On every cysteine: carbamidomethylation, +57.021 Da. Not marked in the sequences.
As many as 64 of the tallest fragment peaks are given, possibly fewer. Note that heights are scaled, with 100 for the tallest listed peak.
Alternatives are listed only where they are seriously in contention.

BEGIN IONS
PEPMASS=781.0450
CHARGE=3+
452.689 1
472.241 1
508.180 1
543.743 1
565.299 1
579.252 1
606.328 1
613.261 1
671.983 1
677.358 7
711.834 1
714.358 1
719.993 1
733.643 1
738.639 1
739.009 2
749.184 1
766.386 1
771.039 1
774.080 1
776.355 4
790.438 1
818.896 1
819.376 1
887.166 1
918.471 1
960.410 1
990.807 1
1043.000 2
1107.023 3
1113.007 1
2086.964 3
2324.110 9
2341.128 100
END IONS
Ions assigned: 606.328 y6, 677.358 y7 +A, 790.438 y8 +L, 543.743 y10++ +E(+37.95)E, 579.252 y11++ +A, 671.983 y18+++, 1043.000 y19++ +A, 1107.023 y20++ +Q, 711.834 b12++, 776.355 b13++ +E, 2341.128 prec
Best match: KQADLEKEELAEELASSLSGR with a calcium ion in place of two protons (+37.947 Da) (unlocalised) (weak, 40%)
Observed mass: 2340.113 Da

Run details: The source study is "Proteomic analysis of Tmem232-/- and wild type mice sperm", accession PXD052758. Origin (species): Mus musculus. Experimental condition: material: sperm from caudal epididymis; time: 8 weeks old; multiplexed genotypes: Tmem232 knockout and wild type. The enzyme used for digestion was trypsin. Data acquired on timsTOF Pro. Multiply charged fragments may be listed at their singly charged m/z, since the data were charge-deconvoluted.